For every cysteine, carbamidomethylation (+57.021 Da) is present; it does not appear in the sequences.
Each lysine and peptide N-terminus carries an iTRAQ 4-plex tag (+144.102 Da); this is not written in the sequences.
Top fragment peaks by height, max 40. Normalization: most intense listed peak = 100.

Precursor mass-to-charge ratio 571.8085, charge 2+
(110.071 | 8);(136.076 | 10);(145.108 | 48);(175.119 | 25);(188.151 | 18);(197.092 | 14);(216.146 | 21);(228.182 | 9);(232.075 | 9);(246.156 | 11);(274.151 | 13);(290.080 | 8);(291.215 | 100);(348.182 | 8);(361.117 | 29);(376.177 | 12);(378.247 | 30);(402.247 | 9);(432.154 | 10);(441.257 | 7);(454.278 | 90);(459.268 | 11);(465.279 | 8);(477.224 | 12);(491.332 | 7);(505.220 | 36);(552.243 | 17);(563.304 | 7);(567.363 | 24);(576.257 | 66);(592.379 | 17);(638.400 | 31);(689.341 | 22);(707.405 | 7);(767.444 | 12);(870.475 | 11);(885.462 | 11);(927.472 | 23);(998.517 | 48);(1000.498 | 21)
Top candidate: ACEAIYK [very high]
Modified residues: only the fixed ones
Formula: C45[13C]6H83N11[15N]2O14S
Mass error: -1.8 ppm
Bonds covered: 6 of 6
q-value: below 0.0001
Protein: Armadillo repeat-containing protein 3 (Armc3, A2AU72)
Residues: 45-51
Protein's organism: Mus musculus
Stretches of unproven order: none
Annotation: 136.076 = Y immonium, 145.108 = cleaved tag, 188.151 = a1, 216.146 = b1, 290.080 = int. CE, 291.215 = y1, 348.182 = a2, 361.117 = int. CEA, 376.177 = b2, 454.278 = y2, 477.224 = a3, 505.220 = b3, 567.363 = y3, 576.257 = b4, 638.400 = y4, 689.341 = b5, 767.444 = y5, 927.472 = y6

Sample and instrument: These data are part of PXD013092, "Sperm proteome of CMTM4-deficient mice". The sample derives from Mus musculus. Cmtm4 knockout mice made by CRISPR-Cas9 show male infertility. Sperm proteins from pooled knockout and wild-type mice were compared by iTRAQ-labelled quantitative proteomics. Sample details: material: sperm; itraq mix: Cmtm4 knockout and wild type. For digestion, trypsin was used. The mass spectrometer was Q Exactive.